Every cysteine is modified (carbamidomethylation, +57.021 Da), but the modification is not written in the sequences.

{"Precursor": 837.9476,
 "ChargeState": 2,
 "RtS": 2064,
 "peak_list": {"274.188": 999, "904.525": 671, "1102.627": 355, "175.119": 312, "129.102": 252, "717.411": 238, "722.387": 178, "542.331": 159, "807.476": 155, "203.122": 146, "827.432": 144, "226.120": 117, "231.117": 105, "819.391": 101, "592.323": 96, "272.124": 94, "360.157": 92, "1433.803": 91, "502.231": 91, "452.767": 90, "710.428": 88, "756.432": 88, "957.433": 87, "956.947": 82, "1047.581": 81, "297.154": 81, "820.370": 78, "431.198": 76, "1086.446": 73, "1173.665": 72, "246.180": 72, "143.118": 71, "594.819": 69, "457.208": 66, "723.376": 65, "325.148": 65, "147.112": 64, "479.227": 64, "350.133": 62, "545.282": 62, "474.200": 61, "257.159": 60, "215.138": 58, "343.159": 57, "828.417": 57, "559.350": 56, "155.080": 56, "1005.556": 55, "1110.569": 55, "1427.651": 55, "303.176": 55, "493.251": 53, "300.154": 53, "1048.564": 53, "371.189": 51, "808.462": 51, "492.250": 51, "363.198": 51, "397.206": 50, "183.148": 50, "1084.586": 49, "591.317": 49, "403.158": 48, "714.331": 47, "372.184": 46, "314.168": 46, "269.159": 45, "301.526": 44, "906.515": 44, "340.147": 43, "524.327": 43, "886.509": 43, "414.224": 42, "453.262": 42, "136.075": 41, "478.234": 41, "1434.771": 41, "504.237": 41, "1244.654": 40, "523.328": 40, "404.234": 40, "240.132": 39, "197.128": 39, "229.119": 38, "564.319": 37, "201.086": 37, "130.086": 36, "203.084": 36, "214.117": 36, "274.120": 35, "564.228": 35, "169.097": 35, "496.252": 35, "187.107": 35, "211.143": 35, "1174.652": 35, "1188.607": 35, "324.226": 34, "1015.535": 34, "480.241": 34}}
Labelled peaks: y1-18 129.102, y1-17 130.086, y1 147.112, a2 203.122, internal AAA 214.117, internal PAG 226.120, b2 231.117, internal AAP 240.132, y2 246.180, internal EAA 272.124, internal APAG 297.154, internal VEA 300.154, internal EAAA 343.159, b3 360.157, y9^2+ 404.234, b4 431.198, y10^2+ 452.767, b5 502.231, y6 542.331, y8 710.428, y9 807.476, y10 904.525, y11 1005.556, y12 1102.627, y13 1173.665
Putative peptide: MVEAAAPTPPPAPAGAVK (confident)
Chemical formula: C75H123N19O22S; Monoisotopic mass: 1673.8811 Da; Bonds covered: 12 of 17; Neutral mass: 1673.881 Da

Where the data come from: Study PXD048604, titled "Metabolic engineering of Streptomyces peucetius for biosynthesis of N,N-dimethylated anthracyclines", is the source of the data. Taxon: Streptomyces peucetius subsp. caesius. The digestion used trypsin. Peptides were fragmented with HCD and the spectra were recorded on Q Exactive HF.